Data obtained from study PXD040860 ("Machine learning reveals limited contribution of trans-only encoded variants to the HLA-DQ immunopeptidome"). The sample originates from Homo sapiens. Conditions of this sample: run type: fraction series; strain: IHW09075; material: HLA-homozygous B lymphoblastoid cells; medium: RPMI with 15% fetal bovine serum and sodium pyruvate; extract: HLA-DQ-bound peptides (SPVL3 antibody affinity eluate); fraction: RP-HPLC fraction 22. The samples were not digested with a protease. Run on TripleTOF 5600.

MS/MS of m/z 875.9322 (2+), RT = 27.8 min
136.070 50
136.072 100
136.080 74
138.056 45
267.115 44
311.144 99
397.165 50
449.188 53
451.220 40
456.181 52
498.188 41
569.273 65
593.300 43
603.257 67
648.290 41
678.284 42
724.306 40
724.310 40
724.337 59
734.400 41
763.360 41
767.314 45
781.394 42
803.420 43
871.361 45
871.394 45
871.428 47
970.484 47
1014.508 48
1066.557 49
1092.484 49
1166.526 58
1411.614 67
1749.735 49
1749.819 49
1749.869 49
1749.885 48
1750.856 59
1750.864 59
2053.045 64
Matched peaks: 397.165 = b4 | 498.188 = b5 | 724.337 = y6 | 763.360 = b8-H2O | 781.394 = b8 | 871.394 = y7 | 970.484 = y8 | 1066.557 = y9-NH3 | 1750.864 = precursor
Sequences that fit:
* DHGSTGILVFPNEDLH (prob. 90%)
Calculated mass: 1749.8322 Da; Precursor error: +10.1 ppm; Explained intensity: 21%; Backbone bonds with an ion: 5 of 15; Source protein: Legumain (LGMN, Q99538); Position in protein: 147-162; Residues the ladder does not order: D1-S4, G6-L8, P11-H16